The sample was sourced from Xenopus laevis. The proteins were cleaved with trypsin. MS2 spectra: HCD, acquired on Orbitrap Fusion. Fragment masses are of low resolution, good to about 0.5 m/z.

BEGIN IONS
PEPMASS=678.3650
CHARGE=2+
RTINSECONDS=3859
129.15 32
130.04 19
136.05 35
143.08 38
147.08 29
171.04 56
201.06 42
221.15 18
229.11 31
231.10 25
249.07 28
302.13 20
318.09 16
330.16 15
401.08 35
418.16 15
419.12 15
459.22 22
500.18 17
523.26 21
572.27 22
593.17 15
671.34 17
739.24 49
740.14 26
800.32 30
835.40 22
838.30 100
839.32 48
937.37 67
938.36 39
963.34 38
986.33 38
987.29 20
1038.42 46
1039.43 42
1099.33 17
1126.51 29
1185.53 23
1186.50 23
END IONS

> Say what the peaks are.
147.08 = y(1) +K | 523.26 = y(4) +NYV | 739.24 = y(6) +TD | 838.30 = y(7) +V | 937.37 = y(8) +V | 1038.42 = y(9) +T | 1185.53 = y(10) +F | 593.17 = y(10) 2+ | 171.04 = b(2) +VA | 318.09 = b(3) +F | 419.12 = b(4) +T | 401.08 = b(4)-H2O | 500.18 = b(5)-H2O | 143.08 = a(2) | 136.05 = immonium Y | 740.14 = y(6) isotope | 839.32 = y(7) isotope | 938.36 = y(8) isotope

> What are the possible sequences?
VAFTVVTDNYVK
Reliability: secure

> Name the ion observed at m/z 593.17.
The peak at m/z 593.17 belongs to y(10) 2+, i.e. the last 10 residues (FTVVTDNYVK), charge 2+.